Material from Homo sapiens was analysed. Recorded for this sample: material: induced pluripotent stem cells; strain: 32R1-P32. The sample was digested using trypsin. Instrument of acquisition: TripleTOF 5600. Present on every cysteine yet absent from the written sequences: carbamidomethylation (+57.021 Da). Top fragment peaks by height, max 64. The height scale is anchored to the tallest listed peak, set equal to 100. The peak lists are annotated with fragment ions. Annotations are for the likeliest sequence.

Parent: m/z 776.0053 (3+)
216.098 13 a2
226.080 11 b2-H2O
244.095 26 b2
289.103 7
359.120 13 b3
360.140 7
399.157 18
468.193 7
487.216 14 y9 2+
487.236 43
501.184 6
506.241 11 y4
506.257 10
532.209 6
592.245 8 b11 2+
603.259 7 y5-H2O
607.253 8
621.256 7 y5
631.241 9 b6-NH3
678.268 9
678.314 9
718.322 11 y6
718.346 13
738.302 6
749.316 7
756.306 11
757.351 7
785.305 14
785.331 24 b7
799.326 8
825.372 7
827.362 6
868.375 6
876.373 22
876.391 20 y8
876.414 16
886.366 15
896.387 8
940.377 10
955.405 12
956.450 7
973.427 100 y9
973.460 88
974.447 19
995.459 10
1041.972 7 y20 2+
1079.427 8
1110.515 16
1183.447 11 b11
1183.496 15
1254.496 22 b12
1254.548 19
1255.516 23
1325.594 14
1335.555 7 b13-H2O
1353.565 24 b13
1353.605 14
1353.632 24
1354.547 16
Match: NEDFAAHPGEDAVPTGPDCQAK [90%]
PTMs: only the fixed ones | Monoisotopic mass: 2324.9968 Da | Intensity explained: 38% | Bonds covered: 10 of 21 | Protein match: A-kinase anchor protein 12 (AKAP12, Q02952) | Protein positions: 1461-1482 | Taxon: Homo sapiens | Precursor neutral mass: 2324.994 Da